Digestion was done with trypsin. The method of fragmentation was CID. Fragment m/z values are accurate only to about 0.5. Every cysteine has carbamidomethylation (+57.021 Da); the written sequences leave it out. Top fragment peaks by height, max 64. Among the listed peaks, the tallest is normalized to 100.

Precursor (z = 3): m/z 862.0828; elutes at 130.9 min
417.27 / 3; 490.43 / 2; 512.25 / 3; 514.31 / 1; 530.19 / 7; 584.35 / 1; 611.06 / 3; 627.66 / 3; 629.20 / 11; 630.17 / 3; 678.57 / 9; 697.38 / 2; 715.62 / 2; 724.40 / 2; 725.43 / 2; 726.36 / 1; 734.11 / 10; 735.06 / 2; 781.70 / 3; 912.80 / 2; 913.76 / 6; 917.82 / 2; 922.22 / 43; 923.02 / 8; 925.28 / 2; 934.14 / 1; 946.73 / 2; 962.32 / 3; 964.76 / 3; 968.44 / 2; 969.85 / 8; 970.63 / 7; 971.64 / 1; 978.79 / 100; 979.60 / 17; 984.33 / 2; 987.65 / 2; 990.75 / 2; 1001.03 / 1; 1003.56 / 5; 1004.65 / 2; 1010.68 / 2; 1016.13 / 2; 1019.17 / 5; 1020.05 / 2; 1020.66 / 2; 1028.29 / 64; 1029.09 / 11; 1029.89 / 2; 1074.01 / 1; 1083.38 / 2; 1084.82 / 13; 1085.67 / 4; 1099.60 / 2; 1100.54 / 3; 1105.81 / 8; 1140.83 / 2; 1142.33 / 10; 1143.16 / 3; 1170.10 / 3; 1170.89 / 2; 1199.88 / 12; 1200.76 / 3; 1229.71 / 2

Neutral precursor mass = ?
2583.227 Da, i.e. (m/z − 1.00728) × 3.

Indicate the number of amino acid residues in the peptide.
23 residues in total.

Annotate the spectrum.
1003.56 is y9, 678.57 is y12^2+ +TNH, 922.22 is y16^2+, 978.79 is y17^2+ +L, 1028.29 is y18^2+ +V, 1084.82 is y19^2+ +L, 1142.33 is y20^2+ +D, 1199.88 is y21^2+ +D, 417.27 is b4, 530.19 is b5 +L, 629.20 is b6 +V, 1100.54 is b10, 1229.71 is b11 +E, 734.11 is y13-H2O^2+, 512.25 is b5-H2O, 969.85 is y17-H2O^2+ or y17-NH3^2+, 630.17 is b6 M+1, 1004.65 is y9 M+1

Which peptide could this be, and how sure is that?
DADDLVLNMIETNHGPIMDETLK
How sure: 99%

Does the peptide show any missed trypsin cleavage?
The peptide contains none.